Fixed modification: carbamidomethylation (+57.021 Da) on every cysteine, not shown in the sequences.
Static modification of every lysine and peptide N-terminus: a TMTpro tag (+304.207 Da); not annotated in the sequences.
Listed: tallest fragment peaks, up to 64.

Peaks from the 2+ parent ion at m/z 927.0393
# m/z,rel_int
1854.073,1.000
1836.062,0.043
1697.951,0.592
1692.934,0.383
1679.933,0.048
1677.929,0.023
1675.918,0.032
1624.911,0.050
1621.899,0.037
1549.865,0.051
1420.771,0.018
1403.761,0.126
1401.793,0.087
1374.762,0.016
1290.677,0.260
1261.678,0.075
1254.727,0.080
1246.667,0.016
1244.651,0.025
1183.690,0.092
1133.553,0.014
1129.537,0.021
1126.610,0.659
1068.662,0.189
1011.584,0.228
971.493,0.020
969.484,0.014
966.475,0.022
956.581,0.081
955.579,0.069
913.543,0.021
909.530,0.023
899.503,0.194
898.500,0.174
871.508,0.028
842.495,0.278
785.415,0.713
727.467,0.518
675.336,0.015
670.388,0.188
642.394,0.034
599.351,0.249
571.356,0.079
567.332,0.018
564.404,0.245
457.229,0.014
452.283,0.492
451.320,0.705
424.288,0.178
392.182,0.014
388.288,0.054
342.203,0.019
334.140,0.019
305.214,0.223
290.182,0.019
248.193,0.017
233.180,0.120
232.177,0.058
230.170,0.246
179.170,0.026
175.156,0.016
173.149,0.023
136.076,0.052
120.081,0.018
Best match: FFADLLDYIK [confident, 99%]
Molecular formula: C78[13C]14H139N13[15N]4O22
Calculated mass: 1852.0632 Da
Precursor error: +0.5 ppm
Intensity explained: 62%
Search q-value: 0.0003
Protein match: Hypoxanthine phosphoribosyltransferase (HPRT1, A0A9F5J169)
Position in protein: 91-100
Species: Python bivittatus
Observed mass: 1852.064 Da
Fragment ions:
ion	m/z
b4	785.415
y1	451.320
b7	1126.610
y3	727.467
b1	452.283
y4	842.495
b2	599.351
y2	564.404
b6	1011.584
tag ion	305.214
b5 13C	899.503
y6	1068.662
b3	670.388
a1	424.288
b5	898.500
y7	1183.690
y9	1401.793
y5 13C	956.581
y8	1254.727
a2	571.356
y5	955.579
imm(Y)	136.076
a3	642.394
int FAD	334.140
int DLL	342.203
imm(F)	120.081
int LDY	392.182
int DLLD	457.229

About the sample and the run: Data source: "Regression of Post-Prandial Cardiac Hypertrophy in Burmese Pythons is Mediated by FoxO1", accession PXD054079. The sample was taken from Python bivittatus. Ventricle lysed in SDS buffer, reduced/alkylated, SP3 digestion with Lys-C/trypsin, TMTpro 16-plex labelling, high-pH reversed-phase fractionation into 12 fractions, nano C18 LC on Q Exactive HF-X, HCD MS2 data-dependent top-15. Sample conditions: material: heart ventricle tissue; mixed: pooled feeding timepoints (TMT multiplex). The proteins were cleaved with trypsin. The experiment used Q Exactive HF-X as its mass spectrometer. Charge deconvolution was applied to those fragments whose charge was readable.